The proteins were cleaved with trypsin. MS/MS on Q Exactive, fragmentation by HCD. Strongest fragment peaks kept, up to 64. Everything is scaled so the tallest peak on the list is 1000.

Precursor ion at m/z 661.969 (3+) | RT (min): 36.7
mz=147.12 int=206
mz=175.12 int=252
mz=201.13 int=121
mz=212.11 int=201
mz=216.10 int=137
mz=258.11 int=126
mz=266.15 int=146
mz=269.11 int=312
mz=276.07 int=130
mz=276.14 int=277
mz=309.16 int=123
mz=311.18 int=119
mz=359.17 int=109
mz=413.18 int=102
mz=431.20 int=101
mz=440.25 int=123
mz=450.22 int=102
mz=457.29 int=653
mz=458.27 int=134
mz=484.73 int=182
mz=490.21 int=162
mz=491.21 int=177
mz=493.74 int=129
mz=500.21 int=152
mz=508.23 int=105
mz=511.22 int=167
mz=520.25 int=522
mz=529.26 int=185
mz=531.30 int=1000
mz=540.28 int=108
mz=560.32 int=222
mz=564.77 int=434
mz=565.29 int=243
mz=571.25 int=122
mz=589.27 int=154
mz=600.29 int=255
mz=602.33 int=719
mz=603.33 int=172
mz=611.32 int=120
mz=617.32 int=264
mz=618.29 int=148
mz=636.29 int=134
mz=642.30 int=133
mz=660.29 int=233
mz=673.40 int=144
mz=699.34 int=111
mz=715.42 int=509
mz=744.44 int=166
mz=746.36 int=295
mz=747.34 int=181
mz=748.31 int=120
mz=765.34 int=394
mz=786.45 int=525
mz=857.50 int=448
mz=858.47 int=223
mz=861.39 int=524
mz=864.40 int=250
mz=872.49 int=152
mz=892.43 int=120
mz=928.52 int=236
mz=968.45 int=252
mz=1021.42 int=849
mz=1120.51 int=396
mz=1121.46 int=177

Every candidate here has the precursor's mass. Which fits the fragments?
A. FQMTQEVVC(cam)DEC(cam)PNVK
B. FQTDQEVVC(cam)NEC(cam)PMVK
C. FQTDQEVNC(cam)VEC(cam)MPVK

Option A. Ion matches (b and y): 12 for A, 2 for B and 2 for C.

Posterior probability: 99%
Identified fragments:
ion	m/z
y1	147.12
b2	276.14
y5++	309.16
internal-PNV	311.18
y7++	431.20
y4-NH3	440.25
y4	457.29
b4-H2O	490.21
b4	508.23
y8++	511.22
y5-NH3	600.29
y5	617.32
b5	636.29
y6	746.36
b6-H2O	747.34
b6-NH3	748.31
b6	765.34
y7	861.39
b7	864.40
y8	1021.42
Probably co-isolated: SGASGASAAPAASAAAALAPSATR, charge 3, m/z 662.35; its peaks: y1 175.12, b3 216.10, y5 531.30, b8 589.27, y6 602.33, y7 715.42, y8 786.45, y9 857.50